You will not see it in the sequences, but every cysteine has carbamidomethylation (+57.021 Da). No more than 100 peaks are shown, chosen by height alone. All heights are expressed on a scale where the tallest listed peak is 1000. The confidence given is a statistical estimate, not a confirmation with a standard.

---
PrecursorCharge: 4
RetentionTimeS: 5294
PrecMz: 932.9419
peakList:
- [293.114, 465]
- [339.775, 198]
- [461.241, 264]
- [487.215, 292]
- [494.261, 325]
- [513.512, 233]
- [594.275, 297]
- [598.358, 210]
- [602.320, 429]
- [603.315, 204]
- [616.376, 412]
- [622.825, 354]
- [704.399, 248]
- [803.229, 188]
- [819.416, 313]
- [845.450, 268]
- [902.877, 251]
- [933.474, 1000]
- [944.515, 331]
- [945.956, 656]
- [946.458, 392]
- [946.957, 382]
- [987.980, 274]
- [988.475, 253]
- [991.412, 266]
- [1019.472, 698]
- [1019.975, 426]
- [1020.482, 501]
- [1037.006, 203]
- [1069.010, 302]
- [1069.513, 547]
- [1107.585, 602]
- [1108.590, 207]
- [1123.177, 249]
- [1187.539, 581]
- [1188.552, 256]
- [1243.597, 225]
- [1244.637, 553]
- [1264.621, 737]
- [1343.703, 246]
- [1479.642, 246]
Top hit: SVEDKDETSPVYELVM[Oxidation]GNNDFVHYVNDIINTR
Estimated confidence: 0.90
Formula: C161H246N42O58S; Calculated monoisotopic mass: 3727.7312 Da; Explained intensity: 64%; Bond coverage: 12 of 31; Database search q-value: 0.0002; From protein: Uncharacterized protein (EHI_050590, C4LTT1); Precursor neutral mass: 3727.738 Da; Residues whose order the peaks leave open: S1-S9, P10-V11, Y12-E13, G17-F21, N26-D27, I28-R32
Assignments: 293.11 = internal-YE | 594.28 = b11 2+ | 602.32 = internal-PVYEL | 616.38 = y5 | 622.83 = y10 2+ | 845.45 = y7 | 944.52 = y8 | 945.96 = y16 2+ | 946.46 = y16 2+ iso1 | 946.96 = y16 2+ iso2 | 991.41 = b9 | 1019.47 = y17 2+ | 1019.98 = y17 2+ iso1 | 1020.48 = y17 2+ iso2 | 1037.01 = y18-CH4SO 2+ | 1069.01 = y18 2+ | 1069.51 = y18 2+ iso1 | 1107.59 = y9 | 1108.59 = y9 iso1 | 1187.54 = b11 | 1188.55 = b11 iso1 | 1244.64 = y10 | 1343.70 = y11 | 1479.64 = b13

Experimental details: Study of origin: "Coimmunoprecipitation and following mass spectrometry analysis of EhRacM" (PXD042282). Species: Entamoeba histolytica HM-1:IMSS. DSP crosslinking, anti-HA agarose immunoprecipitation, HA-peptide elution; SP3 cleanup, reduction/alkylation, on-bead trypsin digestion; nanoLC C18 reverse-phase, Orbitrap Fusion Lumos DDA with HCD; Mascot/Scaffold search. Sample details: strain: HM-1:IMSS; material: trophozoites; genotype: HA-EhRacM overexpression; treatment: DSP crosslinking; medium: BIS medium; extract: anti-HA co-immunoprecipitation eluate. Peptides were generated by digestion with trypsin. The peptides were measured on Orbitrap Fusion Lumos.